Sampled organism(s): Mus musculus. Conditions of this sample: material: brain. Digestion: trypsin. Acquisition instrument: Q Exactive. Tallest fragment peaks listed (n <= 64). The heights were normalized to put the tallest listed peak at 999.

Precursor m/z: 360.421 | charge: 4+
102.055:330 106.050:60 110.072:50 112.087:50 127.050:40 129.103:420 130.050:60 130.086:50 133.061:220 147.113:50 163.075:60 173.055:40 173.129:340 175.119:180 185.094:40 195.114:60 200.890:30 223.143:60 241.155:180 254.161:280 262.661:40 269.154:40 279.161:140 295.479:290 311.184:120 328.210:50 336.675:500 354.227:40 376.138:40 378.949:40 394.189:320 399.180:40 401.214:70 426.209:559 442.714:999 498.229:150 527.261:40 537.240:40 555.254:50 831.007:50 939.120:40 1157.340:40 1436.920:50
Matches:
- RPGDEPDDRPER 0.99
Mods: none
Intensity explained: 66%
Cleavages seen: 9 of 11
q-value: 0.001
From protein: Voltage-dependent P/Q-type calcium channel subunit alpha-1A (Cacna1a, P97445)
Observed mass: 1437.655 Da
Order not fixed by the main ion series: R1-P2, P10-E11
Interpreted peaks: y7++ at 442.714, b4+ at 426.209, y5++ at 336.675, E immonium at 102.055, y6++ at 394.189, y7+++ at 295.479, b2+ at 254.161, y1+ at 175.119, y8-H2O++ at 498.229, y4++ at 279.161, b3+ at 311.184, y3+ at 401.214, R-NH3 immonium at 112.087, b5+ at 555.254, int. GD at 173.055, a5+ at 527.261, b5-H2O+ at 537.240